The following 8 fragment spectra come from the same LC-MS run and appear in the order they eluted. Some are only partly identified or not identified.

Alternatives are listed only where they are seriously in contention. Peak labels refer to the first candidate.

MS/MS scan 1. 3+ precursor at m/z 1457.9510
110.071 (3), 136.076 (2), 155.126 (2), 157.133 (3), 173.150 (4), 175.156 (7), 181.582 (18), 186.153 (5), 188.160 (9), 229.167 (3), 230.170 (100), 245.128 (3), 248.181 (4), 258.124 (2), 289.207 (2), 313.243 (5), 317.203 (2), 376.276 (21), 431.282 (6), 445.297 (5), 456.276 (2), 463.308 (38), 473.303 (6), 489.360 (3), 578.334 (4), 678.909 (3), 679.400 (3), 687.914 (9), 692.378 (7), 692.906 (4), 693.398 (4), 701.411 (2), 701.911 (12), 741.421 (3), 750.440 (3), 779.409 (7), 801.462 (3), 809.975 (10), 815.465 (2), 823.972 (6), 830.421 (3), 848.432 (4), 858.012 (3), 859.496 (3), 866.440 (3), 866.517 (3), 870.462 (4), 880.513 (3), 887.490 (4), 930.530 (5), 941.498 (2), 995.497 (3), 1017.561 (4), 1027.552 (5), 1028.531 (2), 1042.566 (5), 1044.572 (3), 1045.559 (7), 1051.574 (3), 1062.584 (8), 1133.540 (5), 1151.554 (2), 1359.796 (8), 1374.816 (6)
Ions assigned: nothing assigned
Sequences that fit: no peptide assigned
Measured neutral mass: 4370.831 Da

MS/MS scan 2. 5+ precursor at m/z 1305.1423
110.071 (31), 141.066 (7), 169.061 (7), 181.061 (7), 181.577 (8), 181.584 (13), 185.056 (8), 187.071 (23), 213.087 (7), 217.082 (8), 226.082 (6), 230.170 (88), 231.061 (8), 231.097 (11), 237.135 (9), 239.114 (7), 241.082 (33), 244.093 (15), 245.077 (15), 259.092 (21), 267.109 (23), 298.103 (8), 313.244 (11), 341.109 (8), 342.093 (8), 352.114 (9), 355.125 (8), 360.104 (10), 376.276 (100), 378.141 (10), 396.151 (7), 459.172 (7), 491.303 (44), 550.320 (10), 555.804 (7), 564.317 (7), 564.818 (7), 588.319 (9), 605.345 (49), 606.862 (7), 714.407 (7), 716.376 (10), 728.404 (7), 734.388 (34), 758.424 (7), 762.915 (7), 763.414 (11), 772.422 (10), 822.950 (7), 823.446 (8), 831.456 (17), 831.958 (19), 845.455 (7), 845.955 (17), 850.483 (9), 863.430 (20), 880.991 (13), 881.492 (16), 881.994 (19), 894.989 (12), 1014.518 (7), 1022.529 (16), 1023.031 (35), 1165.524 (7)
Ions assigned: nothing assigned
Sequences that fit: no confident match
Measured neutral mass: 6520.675 Da

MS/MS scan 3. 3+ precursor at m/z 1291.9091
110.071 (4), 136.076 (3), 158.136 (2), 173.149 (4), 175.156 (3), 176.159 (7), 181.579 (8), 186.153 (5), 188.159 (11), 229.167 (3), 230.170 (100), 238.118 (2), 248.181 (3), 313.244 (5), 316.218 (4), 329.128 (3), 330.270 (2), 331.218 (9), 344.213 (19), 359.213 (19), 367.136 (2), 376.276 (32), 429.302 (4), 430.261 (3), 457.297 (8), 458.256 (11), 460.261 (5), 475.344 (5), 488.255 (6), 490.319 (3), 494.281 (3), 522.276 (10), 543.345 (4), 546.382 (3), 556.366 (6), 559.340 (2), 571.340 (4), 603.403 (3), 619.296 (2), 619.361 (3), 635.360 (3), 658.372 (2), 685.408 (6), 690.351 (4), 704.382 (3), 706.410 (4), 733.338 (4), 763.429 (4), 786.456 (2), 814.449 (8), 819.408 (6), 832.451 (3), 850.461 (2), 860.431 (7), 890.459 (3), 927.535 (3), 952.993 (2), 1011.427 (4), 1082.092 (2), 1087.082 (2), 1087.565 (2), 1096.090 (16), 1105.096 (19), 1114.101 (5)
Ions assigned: nothing assigned
Sequences that fit: unidentified
Measured neutral mass: 3872.705 Da

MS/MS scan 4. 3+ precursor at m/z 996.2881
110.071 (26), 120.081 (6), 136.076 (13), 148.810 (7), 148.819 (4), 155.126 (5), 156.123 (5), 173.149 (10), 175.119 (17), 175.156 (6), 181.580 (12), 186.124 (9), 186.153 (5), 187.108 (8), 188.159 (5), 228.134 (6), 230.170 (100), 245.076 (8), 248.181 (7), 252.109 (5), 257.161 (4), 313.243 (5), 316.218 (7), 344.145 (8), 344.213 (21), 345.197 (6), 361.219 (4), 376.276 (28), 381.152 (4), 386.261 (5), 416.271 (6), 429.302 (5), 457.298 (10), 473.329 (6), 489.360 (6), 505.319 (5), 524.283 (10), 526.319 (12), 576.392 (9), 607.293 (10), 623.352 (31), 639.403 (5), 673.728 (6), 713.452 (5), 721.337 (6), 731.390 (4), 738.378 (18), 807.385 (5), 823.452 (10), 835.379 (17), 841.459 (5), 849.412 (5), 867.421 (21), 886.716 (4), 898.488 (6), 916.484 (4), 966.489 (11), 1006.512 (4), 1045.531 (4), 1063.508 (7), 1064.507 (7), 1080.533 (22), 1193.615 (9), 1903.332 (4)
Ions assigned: nothing assigned
Sequences that fit: no reliable match
Measured neutral mass: 2985.842 Da

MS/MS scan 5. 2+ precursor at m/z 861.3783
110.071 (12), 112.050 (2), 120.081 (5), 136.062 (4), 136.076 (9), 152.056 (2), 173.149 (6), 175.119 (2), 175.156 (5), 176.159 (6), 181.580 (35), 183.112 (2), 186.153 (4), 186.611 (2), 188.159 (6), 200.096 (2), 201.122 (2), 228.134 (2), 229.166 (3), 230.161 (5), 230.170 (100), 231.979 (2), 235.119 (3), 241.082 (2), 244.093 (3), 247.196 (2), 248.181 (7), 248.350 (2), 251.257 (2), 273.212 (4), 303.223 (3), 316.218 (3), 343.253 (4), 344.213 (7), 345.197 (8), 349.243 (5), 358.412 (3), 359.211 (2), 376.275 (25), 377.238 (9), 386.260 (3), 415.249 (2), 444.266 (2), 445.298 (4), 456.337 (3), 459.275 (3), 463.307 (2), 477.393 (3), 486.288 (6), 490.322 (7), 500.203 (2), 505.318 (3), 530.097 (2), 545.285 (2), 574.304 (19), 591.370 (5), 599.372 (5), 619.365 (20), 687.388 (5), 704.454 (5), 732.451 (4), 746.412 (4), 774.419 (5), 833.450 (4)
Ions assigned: nothing assigned
Sequences that fit: no reliable match
Measured neutral mass: 1720.742 Da

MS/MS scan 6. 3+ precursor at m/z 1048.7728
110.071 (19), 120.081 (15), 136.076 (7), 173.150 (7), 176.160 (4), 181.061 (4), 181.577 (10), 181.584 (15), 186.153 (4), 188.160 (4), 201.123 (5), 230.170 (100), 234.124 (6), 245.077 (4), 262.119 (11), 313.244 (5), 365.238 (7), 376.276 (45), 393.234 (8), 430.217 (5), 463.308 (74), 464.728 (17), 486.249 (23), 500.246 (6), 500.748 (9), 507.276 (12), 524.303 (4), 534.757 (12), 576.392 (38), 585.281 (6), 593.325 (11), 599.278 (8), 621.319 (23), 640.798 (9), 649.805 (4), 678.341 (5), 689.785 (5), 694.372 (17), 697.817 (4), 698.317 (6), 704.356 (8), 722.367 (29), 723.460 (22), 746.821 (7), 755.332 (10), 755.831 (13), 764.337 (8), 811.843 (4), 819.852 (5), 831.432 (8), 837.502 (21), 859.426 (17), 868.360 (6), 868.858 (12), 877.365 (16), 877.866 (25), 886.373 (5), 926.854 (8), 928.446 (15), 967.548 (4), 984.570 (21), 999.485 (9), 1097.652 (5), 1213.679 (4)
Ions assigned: nothing assigned
Sequences that fit: none found
Measured neutral mass: 3143.297 Da

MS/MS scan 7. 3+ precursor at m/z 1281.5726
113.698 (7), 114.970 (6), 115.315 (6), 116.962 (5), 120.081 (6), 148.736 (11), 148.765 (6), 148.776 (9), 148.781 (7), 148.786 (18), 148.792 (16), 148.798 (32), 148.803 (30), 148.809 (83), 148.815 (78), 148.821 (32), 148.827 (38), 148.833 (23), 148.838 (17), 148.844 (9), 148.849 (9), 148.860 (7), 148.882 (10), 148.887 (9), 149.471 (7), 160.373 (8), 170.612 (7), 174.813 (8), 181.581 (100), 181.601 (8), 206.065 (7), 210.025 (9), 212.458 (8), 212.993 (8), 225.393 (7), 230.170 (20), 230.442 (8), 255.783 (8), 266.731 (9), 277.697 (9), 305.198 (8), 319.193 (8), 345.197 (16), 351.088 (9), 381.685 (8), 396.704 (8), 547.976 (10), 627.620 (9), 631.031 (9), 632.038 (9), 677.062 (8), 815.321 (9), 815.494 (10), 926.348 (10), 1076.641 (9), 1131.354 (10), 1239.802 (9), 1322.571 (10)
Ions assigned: nothing assigned
Sequences that fit: none found
Measured neutral mass: 3841.696 Da

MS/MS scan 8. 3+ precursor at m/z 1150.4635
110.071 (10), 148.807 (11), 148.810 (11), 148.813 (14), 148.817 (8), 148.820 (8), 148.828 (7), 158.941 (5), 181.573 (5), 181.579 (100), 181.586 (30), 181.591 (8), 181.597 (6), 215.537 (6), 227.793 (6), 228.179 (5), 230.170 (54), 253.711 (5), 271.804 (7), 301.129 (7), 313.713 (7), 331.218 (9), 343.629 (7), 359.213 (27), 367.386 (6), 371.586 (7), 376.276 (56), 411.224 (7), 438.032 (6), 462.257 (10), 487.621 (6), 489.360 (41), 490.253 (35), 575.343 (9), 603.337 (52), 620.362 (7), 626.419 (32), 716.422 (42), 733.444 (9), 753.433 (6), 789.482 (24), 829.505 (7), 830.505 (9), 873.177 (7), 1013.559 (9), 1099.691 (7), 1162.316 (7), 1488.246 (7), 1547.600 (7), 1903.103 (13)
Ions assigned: nothing assigned
Sequences that fit: unassigned
Measured neutral mass: 3448.369 Da

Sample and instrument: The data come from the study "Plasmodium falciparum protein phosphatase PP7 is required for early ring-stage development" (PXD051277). Source organism: Plasmodium falciparum 3D7. Recorded for this sample: strain: 3D7 DiCre PP7-HA:loxP; material: schizonts (saponin-lysed parasite pellet); medium: RPMI 1640 with Albumax II in human erythrocytes; extract: SMOAC phosphopeptide enrichment, basic reversed-phase fractionation; tmt channels: vehicle (DMSO) vs rapamycin-induced PP7 disruption, 5 each; fraction: fraction 4. Proteins were digested with trypsin. Data were collected with HCD fragmentation on Orbitrap Eclipse.